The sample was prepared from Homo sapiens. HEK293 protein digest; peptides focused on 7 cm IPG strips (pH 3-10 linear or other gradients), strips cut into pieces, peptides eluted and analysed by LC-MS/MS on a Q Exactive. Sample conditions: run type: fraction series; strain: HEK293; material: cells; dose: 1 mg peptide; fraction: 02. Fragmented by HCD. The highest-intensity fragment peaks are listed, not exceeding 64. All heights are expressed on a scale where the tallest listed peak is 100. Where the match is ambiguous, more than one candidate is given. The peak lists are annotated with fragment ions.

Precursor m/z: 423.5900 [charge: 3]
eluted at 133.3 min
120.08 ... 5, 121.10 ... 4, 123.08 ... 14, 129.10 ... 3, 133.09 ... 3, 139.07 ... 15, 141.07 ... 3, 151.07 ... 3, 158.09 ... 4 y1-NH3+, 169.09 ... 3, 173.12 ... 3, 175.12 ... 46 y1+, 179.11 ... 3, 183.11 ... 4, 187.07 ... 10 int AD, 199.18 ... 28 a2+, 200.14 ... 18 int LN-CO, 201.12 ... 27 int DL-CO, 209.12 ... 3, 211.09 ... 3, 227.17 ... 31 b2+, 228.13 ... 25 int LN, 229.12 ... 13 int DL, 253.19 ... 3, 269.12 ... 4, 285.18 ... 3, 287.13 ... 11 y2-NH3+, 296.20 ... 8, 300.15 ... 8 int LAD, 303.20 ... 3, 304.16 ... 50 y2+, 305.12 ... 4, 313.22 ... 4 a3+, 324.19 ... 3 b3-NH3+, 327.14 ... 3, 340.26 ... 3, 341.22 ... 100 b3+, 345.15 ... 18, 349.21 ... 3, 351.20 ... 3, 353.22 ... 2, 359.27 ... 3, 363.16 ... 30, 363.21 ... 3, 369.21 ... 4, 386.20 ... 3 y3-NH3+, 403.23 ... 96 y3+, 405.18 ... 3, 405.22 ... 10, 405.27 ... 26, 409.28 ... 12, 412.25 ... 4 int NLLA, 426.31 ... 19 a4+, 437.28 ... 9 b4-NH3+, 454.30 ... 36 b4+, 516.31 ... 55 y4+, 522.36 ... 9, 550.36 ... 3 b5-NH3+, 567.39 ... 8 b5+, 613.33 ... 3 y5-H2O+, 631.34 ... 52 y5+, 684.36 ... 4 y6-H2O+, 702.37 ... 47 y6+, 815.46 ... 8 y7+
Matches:
  LLNLLADLVER	99%
PTMs: none
Molecular formula: C57H101N15O17
Monoisotopic mass: 1267.7500 Da
Precursor error: -1.4 ppm
Bond coverage: 9 of 10
Measured neutral mass: 1267.748 Da